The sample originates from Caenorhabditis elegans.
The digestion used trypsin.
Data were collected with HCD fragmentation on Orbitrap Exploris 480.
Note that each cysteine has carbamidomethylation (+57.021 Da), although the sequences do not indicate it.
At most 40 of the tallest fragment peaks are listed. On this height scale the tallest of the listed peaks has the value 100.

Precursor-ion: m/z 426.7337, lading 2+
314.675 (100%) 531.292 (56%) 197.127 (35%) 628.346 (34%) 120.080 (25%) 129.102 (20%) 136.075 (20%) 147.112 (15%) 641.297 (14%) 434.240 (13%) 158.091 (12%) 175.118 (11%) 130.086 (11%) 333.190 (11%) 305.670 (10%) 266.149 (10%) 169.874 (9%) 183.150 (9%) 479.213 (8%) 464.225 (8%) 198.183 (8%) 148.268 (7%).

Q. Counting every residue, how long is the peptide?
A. The peptide has 7 residues.

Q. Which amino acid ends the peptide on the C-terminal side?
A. Residue: lysine (K).

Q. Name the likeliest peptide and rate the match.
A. [Gln->pyro-Glu]-QLPPTWK 0.99

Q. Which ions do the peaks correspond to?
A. 314.675 (y5 2+) | 531.292 (y4) | 197.127 (a2) | 628.346 (y5) | 129.102 (y1-H2O) | 147.112 (y1) | 434.240 (y3) | 130.086 (y1-NH3) | 333.190 (y2) | 305.670 (y5-H2O 2+) | 266.149 (y4 2+)

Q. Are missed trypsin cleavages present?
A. There are none.

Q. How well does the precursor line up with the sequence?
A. Referenced to the computed m/z of 426.7343, the error is -1.5 ppm.